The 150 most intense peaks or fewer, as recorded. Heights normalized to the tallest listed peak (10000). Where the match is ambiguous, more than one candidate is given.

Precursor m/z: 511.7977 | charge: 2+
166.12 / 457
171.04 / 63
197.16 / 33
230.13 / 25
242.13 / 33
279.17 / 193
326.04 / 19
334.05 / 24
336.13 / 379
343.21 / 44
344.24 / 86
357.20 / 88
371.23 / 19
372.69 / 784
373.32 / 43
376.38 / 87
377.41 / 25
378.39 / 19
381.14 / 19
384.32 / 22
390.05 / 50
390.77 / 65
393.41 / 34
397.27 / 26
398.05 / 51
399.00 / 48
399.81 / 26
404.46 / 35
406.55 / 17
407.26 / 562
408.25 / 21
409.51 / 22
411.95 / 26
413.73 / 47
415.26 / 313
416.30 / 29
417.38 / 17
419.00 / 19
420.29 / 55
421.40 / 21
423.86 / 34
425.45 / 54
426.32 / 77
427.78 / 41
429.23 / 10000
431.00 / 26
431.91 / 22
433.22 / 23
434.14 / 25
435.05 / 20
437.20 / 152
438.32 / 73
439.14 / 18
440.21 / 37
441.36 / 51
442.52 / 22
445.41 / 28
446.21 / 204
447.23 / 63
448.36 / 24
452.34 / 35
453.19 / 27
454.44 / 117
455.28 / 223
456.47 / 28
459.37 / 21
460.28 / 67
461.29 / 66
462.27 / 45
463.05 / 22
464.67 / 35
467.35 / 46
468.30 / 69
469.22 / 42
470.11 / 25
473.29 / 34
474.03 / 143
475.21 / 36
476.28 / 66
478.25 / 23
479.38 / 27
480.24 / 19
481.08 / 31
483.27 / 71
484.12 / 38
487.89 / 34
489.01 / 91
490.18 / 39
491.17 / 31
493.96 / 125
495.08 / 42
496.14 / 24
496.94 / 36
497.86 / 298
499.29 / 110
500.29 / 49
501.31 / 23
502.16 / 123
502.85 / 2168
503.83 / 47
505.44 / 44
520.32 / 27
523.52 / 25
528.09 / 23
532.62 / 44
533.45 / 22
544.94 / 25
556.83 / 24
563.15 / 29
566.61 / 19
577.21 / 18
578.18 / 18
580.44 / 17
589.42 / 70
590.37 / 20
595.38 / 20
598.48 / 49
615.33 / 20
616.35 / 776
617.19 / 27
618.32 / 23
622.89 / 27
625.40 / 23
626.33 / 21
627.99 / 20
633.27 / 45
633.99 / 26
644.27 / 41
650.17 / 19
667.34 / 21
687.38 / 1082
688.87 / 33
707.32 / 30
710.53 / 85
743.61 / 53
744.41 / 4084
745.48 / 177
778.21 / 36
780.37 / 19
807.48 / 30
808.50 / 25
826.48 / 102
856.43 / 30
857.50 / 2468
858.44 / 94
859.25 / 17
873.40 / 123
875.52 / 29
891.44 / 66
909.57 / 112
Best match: [TMT6plex]-C[Carbamidomethyl]LLAGLF (confident)
Formula: C45[13C]4H80N9[15N]O11S
Calculated monoisotopic mass: 1021.5833 Da
Intensity explained: 41%
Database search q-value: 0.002
Protein: Lysophosphatidic acid phosphatase type 6 (Acp6, F6Q1U6)
Protein positions: 163-169
Neutral mass: 1021.581 Da
Peak annotations:
y1	166.12
y3	336.13
y4	407.26
y4 M+1	408.25
parent-H2O(2+)	502.85
b3	616.35
b3 M+1	617.19
b4	687.38
b5	744.41
b5 M+1	745.48
b6	857.50
b6 M+1	858.44

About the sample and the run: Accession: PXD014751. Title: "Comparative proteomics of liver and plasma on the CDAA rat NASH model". The origin of the sample is Rattus norvegicus. Recorded for this sample: strain: Han Wistar (RjHan:WI); time: 12 weeks on diet; diet: CDAA and CSAA animals mixed in one TMT plex. Digested with trypsin. Data were collected with CID fragmentation on Orbitrap Fusion Lumos. Fragment tolerance: 0.5 m/z.